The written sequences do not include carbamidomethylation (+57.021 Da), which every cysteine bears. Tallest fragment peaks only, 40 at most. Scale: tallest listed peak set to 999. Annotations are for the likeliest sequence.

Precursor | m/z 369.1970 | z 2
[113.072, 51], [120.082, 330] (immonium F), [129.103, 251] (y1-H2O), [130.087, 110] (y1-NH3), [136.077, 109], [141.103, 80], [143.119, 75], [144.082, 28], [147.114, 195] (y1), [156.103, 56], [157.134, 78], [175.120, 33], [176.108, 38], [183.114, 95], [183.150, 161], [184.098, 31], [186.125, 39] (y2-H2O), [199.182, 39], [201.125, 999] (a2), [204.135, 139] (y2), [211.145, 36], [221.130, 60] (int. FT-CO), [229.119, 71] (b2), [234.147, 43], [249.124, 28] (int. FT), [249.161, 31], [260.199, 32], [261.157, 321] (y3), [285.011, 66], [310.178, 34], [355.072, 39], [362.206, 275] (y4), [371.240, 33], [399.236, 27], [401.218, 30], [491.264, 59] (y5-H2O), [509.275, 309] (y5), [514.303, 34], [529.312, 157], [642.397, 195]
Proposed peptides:
  DLFTGGK	high
Modified residues: none
Elemental formula: C33H52N8O11
Matched intensity: 66%
Bond coverage: 5 of 6
Protein match: Glucose-inactivated glycerol proton symporter (HGT10, Q5A8J5)
Position in protein: 267-273
Organism: Candida albicans
Neutral mass: 736.379 Da
Order taken from the database: D1-L2

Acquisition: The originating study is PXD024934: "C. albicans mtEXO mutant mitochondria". Species of origin: Candida albicans. Conditions of this sample: material: isolated mitochondria; extract: FASP trypsin digest. The sample was digested using trypsin. The instrument in this experiment was LTQ Orbitrap Elite; ions were fragmented by HCD.